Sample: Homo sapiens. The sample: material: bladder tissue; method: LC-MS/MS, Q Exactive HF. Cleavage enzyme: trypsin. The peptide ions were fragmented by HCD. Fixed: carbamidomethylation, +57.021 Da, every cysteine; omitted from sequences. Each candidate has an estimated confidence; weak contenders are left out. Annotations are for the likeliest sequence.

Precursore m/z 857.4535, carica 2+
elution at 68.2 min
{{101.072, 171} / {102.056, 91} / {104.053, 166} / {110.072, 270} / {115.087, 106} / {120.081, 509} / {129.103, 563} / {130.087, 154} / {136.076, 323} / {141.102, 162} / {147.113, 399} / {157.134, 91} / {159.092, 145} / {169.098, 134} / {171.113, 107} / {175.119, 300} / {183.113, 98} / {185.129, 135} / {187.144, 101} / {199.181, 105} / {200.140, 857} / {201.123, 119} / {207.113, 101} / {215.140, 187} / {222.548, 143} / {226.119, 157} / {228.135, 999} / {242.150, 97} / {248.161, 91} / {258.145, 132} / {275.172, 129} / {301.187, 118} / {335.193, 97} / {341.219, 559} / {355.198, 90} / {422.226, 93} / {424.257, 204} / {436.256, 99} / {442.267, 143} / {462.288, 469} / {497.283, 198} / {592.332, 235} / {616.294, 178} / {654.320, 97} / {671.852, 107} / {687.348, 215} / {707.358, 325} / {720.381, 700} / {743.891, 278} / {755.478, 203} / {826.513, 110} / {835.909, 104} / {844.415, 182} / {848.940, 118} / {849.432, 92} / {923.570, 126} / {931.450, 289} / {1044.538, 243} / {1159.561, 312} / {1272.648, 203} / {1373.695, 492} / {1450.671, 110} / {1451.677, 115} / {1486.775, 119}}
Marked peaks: [(147.11, "y1 +K"), (248.16, "y2 +T"), (335.19, "y3 +S"), (422.23, "y4 +S"), (592.33, "y6 +GL"), (707.36, "y7 +N(+0.98)"), (844.42, "y8 +H"), (931.45, "y9 +S"), (1044.54, "y10 +L"), (1159.56, "y11 +D"), (1272.65, "y12 +L"), (1373.70, "y13 +T"), (687.35, "y13(2+)"), (1486.78, "y14 +I"), (743.89, "y14(2+)"), (228.14, "b2 +NL"), (341.22, "b3 +I"), (442.27, "b4 +T"), (129.10, "y1-18"), (130.09, "y1-17"), (424.26, "b4-18"), (200.14, "a2"), (848.94, "precursor-17(2+)"), (171.11, "int GL"), (183.11, "int LS-18"), (187.14, "int IT-28"), (201.12, "int LS"), (215.14, "int IT"), (258.15, "int GLS"), (110.07, "immonium H")]
Top hit: NLITLDLSHN(+0.98)GLSSTK
Confidence: firm
Mods: deamidation on N10
Formula: C73H124N20O27
Mass error: -1.2 ppm
Share of listed intensity explained: 58%
Backbone bonds with an ion: 13 of 15
Source protein: Toll-like receptor 3 (TLR3, O15455)
Residues: 148-163
Order taken from the database: N1-L2, G11-L12